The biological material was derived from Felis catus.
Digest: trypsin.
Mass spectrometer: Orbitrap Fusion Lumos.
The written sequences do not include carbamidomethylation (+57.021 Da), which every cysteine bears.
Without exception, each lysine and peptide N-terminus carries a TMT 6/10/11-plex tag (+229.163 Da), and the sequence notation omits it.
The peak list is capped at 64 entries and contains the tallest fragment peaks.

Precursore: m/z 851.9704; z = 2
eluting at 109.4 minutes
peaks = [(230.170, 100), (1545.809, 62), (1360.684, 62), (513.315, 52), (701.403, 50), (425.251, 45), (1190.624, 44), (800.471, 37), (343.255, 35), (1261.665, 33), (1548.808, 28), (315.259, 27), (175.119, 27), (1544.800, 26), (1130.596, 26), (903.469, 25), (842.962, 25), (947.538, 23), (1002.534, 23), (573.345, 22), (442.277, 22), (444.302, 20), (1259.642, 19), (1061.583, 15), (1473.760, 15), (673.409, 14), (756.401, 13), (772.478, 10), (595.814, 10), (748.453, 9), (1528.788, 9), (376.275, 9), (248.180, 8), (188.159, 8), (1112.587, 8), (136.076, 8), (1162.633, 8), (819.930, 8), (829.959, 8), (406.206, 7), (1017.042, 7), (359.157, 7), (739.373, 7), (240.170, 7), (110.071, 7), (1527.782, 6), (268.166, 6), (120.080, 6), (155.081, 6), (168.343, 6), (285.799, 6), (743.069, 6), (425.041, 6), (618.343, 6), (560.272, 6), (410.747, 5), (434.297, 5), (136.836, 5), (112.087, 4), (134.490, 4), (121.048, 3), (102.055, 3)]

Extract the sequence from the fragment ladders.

The neutral mass calculated from the precursor m/z 851.9704 and charge 2+ is 1701.926 Da.

Stepping through the y ions from the C-terminus, beginning from water plus a proton (19.018):
y1 175.119: +156.101 = R
y ion 442.277: +267.158 = a gap of unknown composition
y ion 513.315: +71.038 = A
y ion 756.401: +243.086 = a gap consistent with D + Q, or E + N, or G + W
y ion 903.469: +147.068 = F
y ion 1002.534: +99.065 = V
y ion 1130.596: +128.062 = Q
y ion 1259.642: +129.046 = E
y ion 1360.684: +101.042 = T
End of the y ladder to MH+: 342.25 = L/I with the terminal +229.16

Reading from the N-terminal end, the b series starts at a proton (1.007):
b1 343.255: +342.248 = L/I with the terminal +229.16
b2 444.302: +101.047 = T
b3 573.345: +129.043 = E
b4 701.403: +128.058 = Q
b5 800.471: +99.068 = V
b6 947.538: +147.067 = F
b7 1061.583: +114.045 = N
b8 1190.624: +129.041 = E
b9 1261.665: +71.041 = A

Result: LTEQVFNEA(267.158 Da)R, incomplete where a mass is shown. Read L as L or I.

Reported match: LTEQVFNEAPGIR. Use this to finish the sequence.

The gap of 267.158 is PGI, calculated 267.158.
The peptide's calculated mass is 1701.925 Da.

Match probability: 0.99
Peak identities:
| m/z | ion |
|---|---|
| 102.055 | immonium E |
| 112.087 | immonium R-NH3 |
| 120.080 | immonium F |
| 155.081 | int(PG) |
| 175.119 | y(1) |
| 230.170 | intact tag |
| 268.166 | int(PGI) |
| 315.259 | a(1) |
| 343.255 | b(1) |
| 359.157 | int(TEQ) |
| 425.251 | y(4)-NH3 |
| 442.277 | y(4) |
| 444.302 | b(2) |
| 513.315 | y(5) |
| 573.345 | b(3) |
| 673.409 | a(4) |
| 701.403 | b(4) |
| 739.373 | y(7)-NH3 |
| 756.401 | y(7) |
| 772.478 | a(5) |
| 800.471 | b(5) |
| 842.962 | precursor-H2O++ |
| 903.469 | y(8) |
| 947.538 | b(6) |
| 1002.534 | y(9) |
| 1061.583 | b(7) |
| 1112.587 | y(10)-H2O |
| 1130.596 | y(10) |
| 1162.633 | a(8) |
| 1190.624 | b(8) |
| 1259.642 | y(11) |
| 1261.665 | b(9) |
| 1360.684 | y(12) |